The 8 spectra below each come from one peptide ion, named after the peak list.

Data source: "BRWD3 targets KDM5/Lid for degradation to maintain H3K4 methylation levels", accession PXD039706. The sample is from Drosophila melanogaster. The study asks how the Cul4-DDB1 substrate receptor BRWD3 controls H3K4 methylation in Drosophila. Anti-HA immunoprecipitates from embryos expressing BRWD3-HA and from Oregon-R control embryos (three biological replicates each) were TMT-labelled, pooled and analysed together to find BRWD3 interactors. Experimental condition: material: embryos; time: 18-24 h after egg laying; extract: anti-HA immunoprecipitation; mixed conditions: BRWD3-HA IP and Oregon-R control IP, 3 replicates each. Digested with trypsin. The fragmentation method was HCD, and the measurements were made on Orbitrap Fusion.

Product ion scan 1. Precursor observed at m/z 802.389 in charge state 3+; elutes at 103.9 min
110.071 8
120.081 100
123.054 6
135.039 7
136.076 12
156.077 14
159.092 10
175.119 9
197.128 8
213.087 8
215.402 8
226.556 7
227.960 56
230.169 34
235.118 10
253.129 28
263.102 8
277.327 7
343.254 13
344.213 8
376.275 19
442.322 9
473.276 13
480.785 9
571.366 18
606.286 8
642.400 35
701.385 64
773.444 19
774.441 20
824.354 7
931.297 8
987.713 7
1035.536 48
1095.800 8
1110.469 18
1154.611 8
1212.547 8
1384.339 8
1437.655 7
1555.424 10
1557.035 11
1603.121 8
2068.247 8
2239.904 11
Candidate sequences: {"(tmt)-LVEAMFDFLPDSSSDAPTPH": "90%"}
Mods: a TMT 6/10/11-plex tag on the N-terminus; Molecular formula: C105[13C]4H162N23[15N]O35S; Matched intensity: 50%; From protein: Myosin-VIIa (ck, Q9V3Z6)
Peak identities: y1 = 156.077 | y2 = 253.129 | y11 = 1110.469 | b1 = 343.254 | b2 = 442.322 | b3 = 571.366 | b4 = 642.400 | b5 = 773.444 | b7 = 1035.536 | y2-H2O = 235.118 | int PD = 213.087 | int FD = 263.102 | imm H = 110.071 | imm F = 120.081 | cleaved tag = 230.169

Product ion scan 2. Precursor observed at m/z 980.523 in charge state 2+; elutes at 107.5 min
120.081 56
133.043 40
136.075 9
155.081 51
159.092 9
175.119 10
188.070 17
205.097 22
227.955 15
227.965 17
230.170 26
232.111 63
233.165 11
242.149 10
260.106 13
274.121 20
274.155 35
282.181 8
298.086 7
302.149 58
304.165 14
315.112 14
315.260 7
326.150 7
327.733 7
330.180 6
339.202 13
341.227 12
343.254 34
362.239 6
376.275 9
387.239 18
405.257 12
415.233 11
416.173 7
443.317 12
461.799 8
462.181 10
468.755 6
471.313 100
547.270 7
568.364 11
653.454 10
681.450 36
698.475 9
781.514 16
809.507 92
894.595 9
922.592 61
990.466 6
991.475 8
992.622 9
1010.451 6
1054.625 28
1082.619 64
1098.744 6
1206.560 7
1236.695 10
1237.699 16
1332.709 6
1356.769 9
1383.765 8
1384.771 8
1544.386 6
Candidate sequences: {"(tmt)-LQPLQLC(cam)PGFIC(cam)VW": "99%"}
Mods: a TMT 6/10/11-plex tag on the N-terminus, carbamidomethylation on C7 and carbamidomethylation on C12; Molecular formula: C89[13C]4H143N20[15N]O21S2; Matched intensity: 76%; From protein: Serine protease ndl (ndl, P98159)
Peak identities: y1 = 205.097 | y2 = 304.165 | b1 = 343.254 | b2 = 471.313 | b3 = 568.364 | b4 = 681.450 | b5 = 809.507 | b6 = 922.592 | b7 = 1082.619 | b9 = 1236.695 | b10 = 1383.765 | a1 = 315.260 | a2 = 443.317 | a4 = 653.454 | a5 = 781.514 | a6 = 894.595 | a7 = 1054.625 | int PG = 155.081 | int C(cam)V-CO = 232.111 | int LQ = 242.149 | int C(cam)V = 260.106 | int LC(cam) = 274.121 | int PGF = 302.149 | int C(cam)PG = 315.112 | int QPL = 339.202 | int PGFI = 415.233 | int C(cam)PGF = 462.181 | imm F = 120.081 | imm C(cam) = 133.043 | imm W = 159.092 | cleaved tag = 230.170 | b9 isotope = 1237.699 | b10 isotope = 1384.771

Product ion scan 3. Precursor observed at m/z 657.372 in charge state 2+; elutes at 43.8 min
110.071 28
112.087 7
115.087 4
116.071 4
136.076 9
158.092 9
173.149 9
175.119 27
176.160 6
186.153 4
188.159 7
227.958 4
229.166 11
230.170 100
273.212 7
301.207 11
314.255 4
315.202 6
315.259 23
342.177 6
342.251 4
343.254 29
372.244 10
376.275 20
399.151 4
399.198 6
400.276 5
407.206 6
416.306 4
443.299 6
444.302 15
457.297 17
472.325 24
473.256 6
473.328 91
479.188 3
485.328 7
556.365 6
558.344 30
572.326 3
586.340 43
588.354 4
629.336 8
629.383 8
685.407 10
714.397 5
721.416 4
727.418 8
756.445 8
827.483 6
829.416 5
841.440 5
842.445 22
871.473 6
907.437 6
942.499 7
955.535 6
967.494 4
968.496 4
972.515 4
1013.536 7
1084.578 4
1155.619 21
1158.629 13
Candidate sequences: {"(tmt)-AALAQ(deam)AAAGPSR": "99%"}
Mods: a TMT 6/10/11-plex tag on the N-terminus and deamidation on Q5; Molecular formula: C53[13C]4H97N16[15N]O18; Matched intensity: 32%; From protein: BRWD3 (BRWD3, Q9VC96)
Peak identities: y1 = 175.119 | y7 = 629.336 | y9 = 829.416 | y10 = 942.499 | y11 = 1013.536 | b1 = 301.207 | b2 = 372.244 | b3 = 485.328 | b4 = 556.365 | b5 = 685.407 | b6 = 756.445 | b7 = 827.483 | b9 = 955.535 | y1-NH3 = 158.092 | y3-NH3 = 342.177 | y4-NH3 = 399.198 | a1 = 273.212 | imm R-NH3 = 112.087 | cleaved tag = 230.170

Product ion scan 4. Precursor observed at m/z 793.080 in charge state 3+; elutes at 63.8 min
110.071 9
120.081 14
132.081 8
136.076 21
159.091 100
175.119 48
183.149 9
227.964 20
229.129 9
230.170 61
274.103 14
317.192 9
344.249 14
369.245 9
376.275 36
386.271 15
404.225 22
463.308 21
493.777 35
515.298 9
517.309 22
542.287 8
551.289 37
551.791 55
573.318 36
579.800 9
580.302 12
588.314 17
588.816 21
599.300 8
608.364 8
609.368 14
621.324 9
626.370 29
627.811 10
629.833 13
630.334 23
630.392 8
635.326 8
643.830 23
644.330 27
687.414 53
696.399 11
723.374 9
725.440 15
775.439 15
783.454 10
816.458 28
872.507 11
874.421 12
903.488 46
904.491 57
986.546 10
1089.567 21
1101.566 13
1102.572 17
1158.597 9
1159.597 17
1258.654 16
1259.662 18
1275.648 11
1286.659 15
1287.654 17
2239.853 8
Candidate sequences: {"(tmt)-RPLTSSDDGQWSEGLISAAR isolated at M+2": "99%"}
Mods: a TMT 6/10/11-plex tag on the N-terminus; Molecular formula: C98[13C]4H164N29[15N]O35; Matched intensity: 64%; From protein: Rhea, isoform B (rhea, Q9VSL8)
Peak identities: y1 = 175.119 | y3 = 317.192 | y4 = 404.225 | y5 = 517.309 | y6 = 630.392 | y7 = 687.414 | y8 = 816.458 | y9 = 903.488 | y10 = 1089.567 | b1 = 386.271 | b7 = 986.546 | b7 2+ = 493.777 | b8 = 1101.566 | b8 2+ = 551.289 | b9 = 1158.597 | b9 2+ = 579.800 | b10 = 1286.659 | b10 2+ = 643.830 | y2-NH3 = 229.129 | b8-H2O 2+ = 542.287 | a10 = 1258.654 | int SEG = 274.103 | imm W = 159.091 | cleaved tag = 230.170 | b8 2+ isotope = 551.791 | b9 2+ isotope = 580.302 | b10 2+ isotope = 644.330 | y9 isotope = 904.491 | b8 isotope = 1102.572 | b9 isotope = 1159.597 | a10 isotope = 1259.662 | b10 isotope = 1287.654

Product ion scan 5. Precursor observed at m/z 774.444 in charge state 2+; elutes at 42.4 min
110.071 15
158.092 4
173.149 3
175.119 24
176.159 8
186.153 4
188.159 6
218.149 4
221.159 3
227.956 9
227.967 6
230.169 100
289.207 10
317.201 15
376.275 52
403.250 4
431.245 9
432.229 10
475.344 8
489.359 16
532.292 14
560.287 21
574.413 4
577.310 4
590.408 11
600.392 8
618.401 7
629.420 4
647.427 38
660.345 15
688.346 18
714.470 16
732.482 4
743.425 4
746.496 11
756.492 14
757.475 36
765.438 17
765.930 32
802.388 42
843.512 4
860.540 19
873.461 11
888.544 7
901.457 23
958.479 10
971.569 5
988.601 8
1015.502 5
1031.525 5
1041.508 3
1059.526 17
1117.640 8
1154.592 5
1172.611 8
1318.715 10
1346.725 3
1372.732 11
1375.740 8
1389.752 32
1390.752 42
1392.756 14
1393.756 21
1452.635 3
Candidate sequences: {"(tmt)-SNQ(deam)QNVGTIK(tmt)": "90%", "(tmt)-SN(deam)QQNVGTIK(tmt)": "5%"}
Mods: a TMT 6/10/11-plex tag on the N-terminus, deamidation on Q3 and a TMT 6/10/11-plex tag on K10; Molecular formula: C60[13C]8H116N16[15N]2O22; Matched intensity: 59%; From protein: Ribonucleoside-diphosphate reductase large subunit (RnrL, P48591)
Peak identities (first sequence): y1 = 376.275 | y2 = 489.359 | y3 = 590.408 | y4 = 647.427 | y5 = 746.496 | y6 = 860.540 | y7 = 988.601 | y8 = 1117.640 | b1 = 317.201 | b2 = 431.245 | b3 = 560.287 | b4 = 688.346 | b5 = 802.388 | b6 = 901.457 | b7 = 958.479 | b8 = 1059.526 | b9 = 1172.611 | y4-H2O = 629.420 | y6-NH3 = 843.512 | y7-NH3 = 971.569 | b8-H2O = 1041.508 | b9-H2O = 1154.592 | a1 = 289.207 | a2 = 403.250 | a3 = 532.292 | a6 = 873.461 | a8 = 1031.525 | precursor-H2O 2+ = 765.438 | precursor-NH3 2+ = 765.930 | cleaved tag = 230.169

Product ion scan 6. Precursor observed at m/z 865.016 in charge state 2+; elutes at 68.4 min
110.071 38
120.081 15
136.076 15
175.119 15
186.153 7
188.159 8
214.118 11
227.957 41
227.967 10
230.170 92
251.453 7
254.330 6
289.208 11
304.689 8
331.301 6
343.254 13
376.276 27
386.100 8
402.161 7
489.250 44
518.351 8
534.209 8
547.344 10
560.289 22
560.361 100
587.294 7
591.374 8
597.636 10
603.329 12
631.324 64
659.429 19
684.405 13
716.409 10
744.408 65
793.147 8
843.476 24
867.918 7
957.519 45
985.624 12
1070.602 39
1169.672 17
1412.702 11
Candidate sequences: {"(tmt)-SGDAAIVNLVPSK(tmt)": "99%"}
Mods: a TMT 6/10/11-plex tag on the N-terminus and a TMT 6/10/11-plex tag on K13; Molecular formula: C71[13C]8H135N17[15N]2O23; Matched intensity: 68%; From protein: Elongation factor 1-alpha 1 (eEF1alpha1, P08736)
Peak identities: y1 = 376.276 | y3 = 560.361 | y4 = 659.429 | y7 = 985.624 | b3 = 489.250 | b4 = 560.289 | b5 = 631.324 | b6 = 744.408 | b7 = 843.476 | b8 = 957.519 | b9 = 1070.602 | b10 = 1169.672 | a1 = 289.208 | a5 = 603.329 | a6 = 716.409 | int VN = 214.118 | cleaved tag = 230.170

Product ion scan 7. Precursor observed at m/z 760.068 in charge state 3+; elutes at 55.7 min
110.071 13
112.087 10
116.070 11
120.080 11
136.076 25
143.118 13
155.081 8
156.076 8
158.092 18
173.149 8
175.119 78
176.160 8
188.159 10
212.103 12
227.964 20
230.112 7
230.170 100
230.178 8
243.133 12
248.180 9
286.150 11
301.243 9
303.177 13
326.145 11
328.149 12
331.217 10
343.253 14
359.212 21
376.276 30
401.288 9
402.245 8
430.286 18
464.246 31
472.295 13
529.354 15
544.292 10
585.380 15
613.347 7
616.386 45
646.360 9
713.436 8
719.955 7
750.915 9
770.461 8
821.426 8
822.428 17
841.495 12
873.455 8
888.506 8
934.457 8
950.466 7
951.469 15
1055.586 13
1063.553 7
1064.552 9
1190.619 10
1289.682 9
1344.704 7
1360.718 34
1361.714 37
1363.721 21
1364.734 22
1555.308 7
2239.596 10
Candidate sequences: {"(tmt)-ISVSPGGNNGTLEYQQVQR isolated at M+2": "95%"}
Mods: a TMT 6/10/11-plex tag on the N-terminus; Molecular formula: C94[13C]4H159N28[15N]O33; Matched intensity: 46%; From protein: Short stop, isoform A (shot, A1Z9J1)
Peak identities: y1 = 175.119 | y2 = 303.177 | y3 = 402.245 | y6 = 821.426 | y7 = 950.466 | y8 = 1063.553 | b1 = 343.253 | b2 = 430.286 | b3 = 529.354 | b4 = 616.386 | b5 = 713.436 | b6 = 770.461 | y1-NH3 = 158.092 | y2-NH3 = 286.150 | int PGG = 212.103 | int PGGN = 326.145 | imm R-NH3 = 112.087 | imm Y = 136.076 | cleaved tag = 230.170 | y6 isotope = 822.428 | y7 isotope = 951.469 | y8 isotope = 1064.552

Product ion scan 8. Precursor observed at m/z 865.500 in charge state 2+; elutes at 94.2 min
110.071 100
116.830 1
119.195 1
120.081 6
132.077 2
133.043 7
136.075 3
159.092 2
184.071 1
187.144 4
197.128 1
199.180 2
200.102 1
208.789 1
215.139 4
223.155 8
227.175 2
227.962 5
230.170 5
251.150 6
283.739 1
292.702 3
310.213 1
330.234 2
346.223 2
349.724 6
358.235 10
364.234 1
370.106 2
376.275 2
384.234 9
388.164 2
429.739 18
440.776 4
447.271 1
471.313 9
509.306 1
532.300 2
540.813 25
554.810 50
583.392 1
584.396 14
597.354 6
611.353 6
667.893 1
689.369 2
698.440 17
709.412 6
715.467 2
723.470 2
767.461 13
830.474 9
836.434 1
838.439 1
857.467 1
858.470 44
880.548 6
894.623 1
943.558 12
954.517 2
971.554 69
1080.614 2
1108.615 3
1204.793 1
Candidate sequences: {"(tmt)-QLLNC(cam)LHIITLY": "99%"}
Mods: a TMT 6/10/11-plex tag on the N-terminus and carbamidomethylation on C5; Molecular formula: C77[13C]4H133N18[15N]O20S; Matched intensity: 73%; From protein: Glycogen phosphorylase (Glyp, Q9XTL9)
Peak identities: b2 = 471.313 | b3 = 584.396 | b4 = 698.440 | b5 = 858.470 | b6 = 971.554 | b7 = 1108.615 | b7 2+ = 554.810 | b8 2+ = 611.353 | b9 2+ = 667.893 | b10-H2O 2+ = 709.412 | a1 = 330.234 | a5 = 830.474 | a6 = 943.558 | a7 = 1080.614 | int IT-CO = 187.144 | int IT-H2O = 197.128 | int LL-CO = 199.180 | int IT = 215.139 | int LH-CO = 223.155 | int LL = 227.175 | int LH = 251.150 | int LHI = 364.234 | int LNC(cam) = 388.164 | imm H = 110.071 | imm C(cam) = 133.043 | imm Y = 136.075 | cleaved tag = 230.170